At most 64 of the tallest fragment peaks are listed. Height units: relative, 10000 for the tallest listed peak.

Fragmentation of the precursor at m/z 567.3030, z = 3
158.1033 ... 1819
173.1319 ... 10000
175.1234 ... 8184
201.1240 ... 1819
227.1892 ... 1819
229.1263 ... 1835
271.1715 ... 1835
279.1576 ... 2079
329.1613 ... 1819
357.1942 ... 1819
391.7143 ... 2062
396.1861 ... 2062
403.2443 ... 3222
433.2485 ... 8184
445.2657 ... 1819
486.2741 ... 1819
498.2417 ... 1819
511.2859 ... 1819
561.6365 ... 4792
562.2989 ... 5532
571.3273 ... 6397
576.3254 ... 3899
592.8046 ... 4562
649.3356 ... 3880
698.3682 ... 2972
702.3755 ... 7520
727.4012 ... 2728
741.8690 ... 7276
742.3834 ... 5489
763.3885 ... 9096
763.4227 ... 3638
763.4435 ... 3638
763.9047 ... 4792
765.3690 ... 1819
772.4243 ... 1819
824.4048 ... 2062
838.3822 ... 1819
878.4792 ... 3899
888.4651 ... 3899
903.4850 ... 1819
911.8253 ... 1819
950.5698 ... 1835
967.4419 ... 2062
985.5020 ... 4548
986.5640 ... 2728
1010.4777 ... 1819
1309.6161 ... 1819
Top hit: SLSDRRPWGELLDR (firm, 99%)
PTMs: none
Molecular formula: C73H118N24O23
Precursor error: +4.1 ppm
Cleavages seen: 8 of 13
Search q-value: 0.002
Observed mass: 1698.887 Da
Order not fixed by the main ion series: S1-L2, S3-R5, G9-E10, L12-D13
Explained peaks: 173.1319 (a(2)) | 175.1234 (y(1)) | 201.1240 (b(2)) | 403.2443 (y(3)) | 561.6365 (precursor-NH3 3+) | 562.2989 (y(9)-H2O 2+) | 571.3273 (y(9) 2+) | 592.8046 (b(10) 2+) | 649.3356 (b(11) 2+) | 698.3682 (b(6)-NH3) | 702.3755 (y(6)) | 741.8690 (y(12)-NH3 2+) | 742.3834 (y(12)-NH3 2+ isotope) | 763.3885 (b(13) 2+) | 888.4651 (y(7)) | 985.5020 (y(8))

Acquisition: Species in the dataset: Arabidopsis thaliana and Zea mays. Digestion was done with trypsin. The instrument in this experiment was TripleTOF 5600.